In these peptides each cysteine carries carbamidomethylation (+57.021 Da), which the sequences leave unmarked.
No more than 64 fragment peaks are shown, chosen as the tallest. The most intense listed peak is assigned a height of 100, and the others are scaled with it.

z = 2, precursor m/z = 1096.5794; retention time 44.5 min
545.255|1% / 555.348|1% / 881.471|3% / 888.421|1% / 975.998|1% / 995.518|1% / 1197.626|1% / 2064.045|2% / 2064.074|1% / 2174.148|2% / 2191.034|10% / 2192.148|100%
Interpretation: KIVVDYYNPLVTEITHCK
Assignment confidence: strong, 90%
PTMs: only the fixed ones | Monoisotopic mass: 2191.1347 Da | Bond coverage: 5 of 17 | Order not fixed by the main ion series: I2-D5, P9-V11, T12-K18
Explained peaks: 555.348 b5, 881.471 b7, 888.421 y7, 995.518 b8, 1197.626 y10, 2064.045 y17, 2192.148 precursor

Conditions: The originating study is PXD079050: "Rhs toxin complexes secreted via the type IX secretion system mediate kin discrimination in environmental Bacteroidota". This sample is of Chryseobacterium nematophagum origin. Protein cleavage by trypsin. Instrument used: timsTOF HT.